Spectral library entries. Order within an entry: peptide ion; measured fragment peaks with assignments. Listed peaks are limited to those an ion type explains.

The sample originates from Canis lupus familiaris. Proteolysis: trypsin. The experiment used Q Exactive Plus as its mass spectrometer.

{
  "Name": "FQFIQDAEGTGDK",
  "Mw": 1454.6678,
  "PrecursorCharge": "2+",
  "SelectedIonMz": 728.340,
  "MZ": [101.071,120.081,129.102,147.113,233.165,242.150,248.139,261.160,262.140,276.134,319.162,420.209,423.202,477.231,606.272,677.310,792.330,902.378,920.396,1033.482,1180.548],
  "relInt": [55,1000,110,103,80,46,44,30,33,549,69,55,140,203,89,121,118,35,108,110,157],
  "annotation": ["Q immonium","F immonium","y1-H2O","y1","int FI-CO","int IQ","a2","int FI","y2","b2","y3","y4","b3","y5","y6","y7","y8","y9-H2O","y9","y10","y11"]
}
Conf.: 0.99

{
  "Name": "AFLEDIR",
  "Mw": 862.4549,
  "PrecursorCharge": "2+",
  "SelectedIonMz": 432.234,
  "MZ": [86.097,120.081,175.119,191.118,201.124,215.139,219.113,229.118,243.133,288.203,358.161,403.230,532.272,645.356],
  "relInt": [1000,973,181,581,53,45,164,31,25,622,40,58,133,251],
  "annotation": ["L/I immonium","F immonium","y1","a2","int DI-CO","int LE-CO","b2","int DI","int LE","y2","int LED","y3","y4","y5"]
}
Conf.: 0.98